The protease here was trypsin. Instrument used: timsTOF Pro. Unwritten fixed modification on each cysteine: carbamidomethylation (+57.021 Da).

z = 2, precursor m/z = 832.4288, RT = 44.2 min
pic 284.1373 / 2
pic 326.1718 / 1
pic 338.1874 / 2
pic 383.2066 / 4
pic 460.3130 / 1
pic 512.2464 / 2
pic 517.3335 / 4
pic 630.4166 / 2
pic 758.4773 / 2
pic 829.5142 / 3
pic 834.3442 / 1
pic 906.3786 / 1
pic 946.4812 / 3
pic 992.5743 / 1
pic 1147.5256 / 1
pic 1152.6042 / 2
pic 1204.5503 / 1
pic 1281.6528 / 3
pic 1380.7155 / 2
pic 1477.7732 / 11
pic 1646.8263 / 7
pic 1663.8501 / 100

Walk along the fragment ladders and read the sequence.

For precursor m/z 832.4288 and charge 2+: neutral mass 1662.843 Da.

Here is the y series, read from the C-terminus and starting from water plus a proton (19.018):
y(n) 460.3130: +441.2952 = a gap of unknown composition
y(n) 517.3335: +57.0205 = G
y(n) 630.4166: +113.0831 = L/I
y(n) 758.4773: +128.0607 = Q
y(n) 829.5142: +71.0369 = A
y(n) 992.5743: +163.0601 = Y
y(n) 1152.6042: +160.0299 = C(+57.02)
y(n) 1281.6528: +129.0486 = E
y(n) 1380.7155: +99.0627 = V
y(n) 1477.7732: +97.0577 = P
Last y -> MH+ (whole peptide): 186.08 = W

In the b series, reading runs from the N-terminus and begins at a proton (1.007):
b2 284.1373: +283.1300 = tentatively P + W, order unknown
b3 383.2066: +99.0693 = V
b4 512.2464: +129.0398 = E
b(n) 906.3786: +394.1322 = a gap of unknown composition
b(n) 1147.5256: +241.1470 = tentatively L/I + Q, order unknown
b(n) 1204.5503: +57.0247 = G
(MH+ - H2O) less the final b ion: 441.29 = a gap of unknown composition

From these steps alone: WPVECYAQLG[441.2952]. Leu and Ile weigh the same, so both are written L.

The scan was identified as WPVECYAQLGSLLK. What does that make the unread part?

SLLK weighs 441.295, for the gap of 441.2952.
The peptide's calculated mass is 1662.844 Da.

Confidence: very high
Assigned peaks:
  460.31 y4
  517.33 y5
  630.42 y6
  758.48 y7
  829.51 y8
  992.57 y9
  1152.60 y10
  1281.65 y11
  1380.72 y12
  1477.77 y13
  284.14 b2
  383.21 b3
  512.25 b4
  906.38 b7
  1147.53 b9
  1204.55 b10
  1663.85 precursor
  326.17 internal-PVE